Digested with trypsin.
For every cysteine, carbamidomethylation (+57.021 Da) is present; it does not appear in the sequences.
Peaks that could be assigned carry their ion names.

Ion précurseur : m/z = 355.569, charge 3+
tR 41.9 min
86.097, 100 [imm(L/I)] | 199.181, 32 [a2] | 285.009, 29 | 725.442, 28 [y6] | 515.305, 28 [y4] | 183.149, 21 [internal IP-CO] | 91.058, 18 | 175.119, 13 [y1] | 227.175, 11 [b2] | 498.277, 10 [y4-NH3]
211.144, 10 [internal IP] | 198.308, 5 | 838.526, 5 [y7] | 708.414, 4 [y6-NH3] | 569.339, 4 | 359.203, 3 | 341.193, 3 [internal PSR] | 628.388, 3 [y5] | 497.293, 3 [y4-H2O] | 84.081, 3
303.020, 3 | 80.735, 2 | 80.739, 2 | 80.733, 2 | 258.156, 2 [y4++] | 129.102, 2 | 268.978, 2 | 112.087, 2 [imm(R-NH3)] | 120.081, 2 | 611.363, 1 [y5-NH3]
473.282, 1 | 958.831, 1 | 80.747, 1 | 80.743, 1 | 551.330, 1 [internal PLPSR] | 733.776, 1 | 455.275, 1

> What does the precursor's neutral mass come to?
Multiplying (m/z − 1.00728) by 3 gives a neutral mass of 1063.685 Da.

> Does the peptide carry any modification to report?
No modifications to list.

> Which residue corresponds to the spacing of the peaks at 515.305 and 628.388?
They sit 113.083 apart, and that matches leucine or isoleucine (L/I) (residue mass 113.084).

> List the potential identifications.
  IIIPLPSRR (prob. 99%)

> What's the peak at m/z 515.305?
The ion observed at m/z 515.305 is y4. It represents the last 4 residues (PSRR), charge 1+.

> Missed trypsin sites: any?
1 (after R8).